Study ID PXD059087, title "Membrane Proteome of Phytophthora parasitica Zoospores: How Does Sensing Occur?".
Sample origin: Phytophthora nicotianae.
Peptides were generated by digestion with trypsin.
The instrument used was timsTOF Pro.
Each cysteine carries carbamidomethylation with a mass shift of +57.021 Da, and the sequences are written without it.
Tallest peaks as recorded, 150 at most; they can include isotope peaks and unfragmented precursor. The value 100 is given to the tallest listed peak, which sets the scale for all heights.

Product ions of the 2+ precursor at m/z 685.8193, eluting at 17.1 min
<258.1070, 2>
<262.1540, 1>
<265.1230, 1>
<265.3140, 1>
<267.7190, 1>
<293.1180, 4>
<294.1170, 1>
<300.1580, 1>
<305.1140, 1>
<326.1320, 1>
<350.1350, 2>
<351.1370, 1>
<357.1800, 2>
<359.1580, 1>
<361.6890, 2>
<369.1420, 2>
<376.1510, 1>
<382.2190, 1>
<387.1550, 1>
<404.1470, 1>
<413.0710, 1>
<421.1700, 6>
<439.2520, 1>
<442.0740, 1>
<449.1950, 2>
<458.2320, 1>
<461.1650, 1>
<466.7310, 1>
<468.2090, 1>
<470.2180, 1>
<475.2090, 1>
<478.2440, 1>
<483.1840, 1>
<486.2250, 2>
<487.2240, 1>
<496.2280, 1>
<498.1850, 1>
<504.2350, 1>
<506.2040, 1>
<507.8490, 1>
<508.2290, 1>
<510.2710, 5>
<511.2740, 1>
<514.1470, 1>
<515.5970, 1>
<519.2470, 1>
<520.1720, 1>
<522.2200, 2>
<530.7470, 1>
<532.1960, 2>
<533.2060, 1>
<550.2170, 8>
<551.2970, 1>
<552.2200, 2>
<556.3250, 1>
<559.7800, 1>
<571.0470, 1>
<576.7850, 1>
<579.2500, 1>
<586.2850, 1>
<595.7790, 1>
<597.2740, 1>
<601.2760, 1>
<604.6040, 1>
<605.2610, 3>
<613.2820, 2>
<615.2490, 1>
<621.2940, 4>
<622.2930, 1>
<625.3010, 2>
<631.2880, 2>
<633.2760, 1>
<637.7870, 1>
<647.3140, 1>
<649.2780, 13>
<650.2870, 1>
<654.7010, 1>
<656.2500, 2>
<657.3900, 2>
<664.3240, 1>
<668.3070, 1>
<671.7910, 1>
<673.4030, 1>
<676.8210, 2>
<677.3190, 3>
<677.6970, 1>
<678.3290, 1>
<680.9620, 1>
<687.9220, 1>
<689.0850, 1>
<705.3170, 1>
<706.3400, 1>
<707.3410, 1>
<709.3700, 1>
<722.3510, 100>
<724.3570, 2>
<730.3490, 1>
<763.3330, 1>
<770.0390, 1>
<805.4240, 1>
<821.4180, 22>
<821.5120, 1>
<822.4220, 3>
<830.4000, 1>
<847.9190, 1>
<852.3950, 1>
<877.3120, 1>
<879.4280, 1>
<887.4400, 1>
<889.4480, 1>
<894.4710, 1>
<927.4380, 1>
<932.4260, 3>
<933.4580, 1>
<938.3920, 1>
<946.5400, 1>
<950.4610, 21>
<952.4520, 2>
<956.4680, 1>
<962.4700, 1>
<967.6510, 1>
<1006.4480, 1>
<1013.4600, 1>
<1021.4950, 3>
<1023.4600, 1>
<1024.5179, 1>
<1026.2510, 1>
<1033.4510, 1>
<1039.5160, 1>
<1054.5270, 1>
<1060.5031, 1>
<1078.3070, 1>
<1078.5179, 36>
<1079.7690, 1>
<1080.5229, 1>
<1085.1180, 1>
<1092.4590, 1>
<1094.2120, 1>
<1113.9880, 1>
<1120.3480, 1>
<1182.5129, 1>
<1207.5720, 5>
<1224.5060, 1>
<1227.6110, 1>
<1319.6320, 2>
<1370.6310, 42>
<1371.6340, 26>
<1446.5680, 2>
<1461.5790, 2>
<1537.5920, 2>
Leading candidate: YEGAEVPDAYTR
Conf.: 99%
PTMs: none
Chemical formula: C60H87N15O22
Mass error: +6.6 ppm
Intensity explained: 75%
Bond coverage: 8 of 11
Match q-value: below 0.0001
Neutral mass: 1369.624 Da
Residues the ladder does not order: A9-R12
Annotated peaks: 510.2710: y4; 625.3010: y5; 722.3510: y6; 821.4180: y7; 950.4610: y8; 1021.4950: y9; 1078.5179: y10; 1207.5720: y11; 293.1180: b2; 350.1350: b3; 421.1700: b4; 550.2170: b5; 649.2780: b6; 705.3170: y6-NH3; 466.7310: y8-H2O²⁺; 1060.5031: y10-H2O; 595.7790: y11-NH3²⁺; 532.1960: b5-H2O; 265.1230: a2; 522.2200: a5; 621.2940: a6; 676.8210: parent-H2O²⁺; 1370.6310: parent; 258.1070: internal-EGA; 300.1580: internal-AEV; 357.1800: internal-GAEV; 387.1550: internal-EGAE; 351.1370: b3 iso1; 511.2740: y4 iso1; 622.2930: a6 iso1; 650.2870: b6 iso1; 822.4220: y7 iso1; 1371.6340: parent iso1